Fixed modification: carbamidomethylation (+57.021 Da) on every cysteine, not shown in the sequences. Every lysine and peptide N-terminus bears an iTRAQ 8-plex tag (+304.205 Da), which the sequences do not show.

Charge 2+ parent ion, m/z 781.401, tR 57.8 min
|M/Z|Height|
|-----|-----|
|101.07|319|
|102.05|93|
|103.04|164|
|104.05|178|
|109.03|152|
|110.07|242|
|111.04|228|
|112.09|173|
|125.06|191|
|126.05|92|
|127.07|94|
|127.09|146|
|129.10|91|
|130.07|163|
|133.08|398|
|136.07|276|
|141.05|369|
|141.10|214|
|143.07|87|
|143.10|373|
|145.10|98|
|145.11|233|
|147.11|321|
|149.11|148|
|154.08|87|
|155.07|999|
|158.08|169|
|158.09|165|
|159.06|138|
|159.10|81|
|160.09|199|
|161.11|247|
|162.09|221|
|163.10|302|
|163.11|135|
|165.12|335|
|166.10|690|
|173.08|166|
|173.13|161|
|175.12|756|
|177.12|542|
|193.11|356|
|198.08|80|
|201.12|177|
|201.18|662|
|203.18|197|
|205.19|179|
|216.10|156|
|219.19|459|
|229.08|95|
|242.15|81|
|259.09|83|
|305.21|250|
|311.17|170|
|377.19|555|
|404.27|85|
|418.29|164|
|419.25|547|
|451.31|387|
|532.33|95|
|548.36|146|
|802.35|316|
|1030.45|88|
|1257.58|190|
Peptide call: NIIDFYDMAR (0.98)
Modified residues: only the fixed ones | Theoretical neutral mass: 1560.7913 Da | Backbone bonds with an ion: 5 of 9 | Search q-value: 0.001 | Source protein: V-type proton ATPase catalytic subunit A isoform 2 (Vha68-2, Q27331) | Organism: Drosophila melanogaster | Order not fixed by the main ion series: I3-D4, F5-D7, M8-A9
Matched peaks: y1 (175.12); y3 (377.19); y6 (802.35); y8 (1030.45); b1 (419.25); b2 (532.33); y1-NH3 (158.09); imm M (104.05); imm R-NH3 (112.09); imm Y (136.07); intact tag (305.21)

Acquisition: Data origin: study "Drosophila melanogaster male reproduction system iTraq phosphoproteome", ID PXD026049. Sample source (organism): Drosophila melanogaster. Recorded for this sample: material: male reproductive system (testis, accessory gland, ejaculatory duct, ejaculatory bulb); extract: TiO2 phosphopeptide enrichment; mixed conditions: Wolbachia wMel-infected and uninfected males, 3 replicates each. The proteins underwent trypsin digestion. MS2 spectra: HCD, acquired on Q Exactive HF.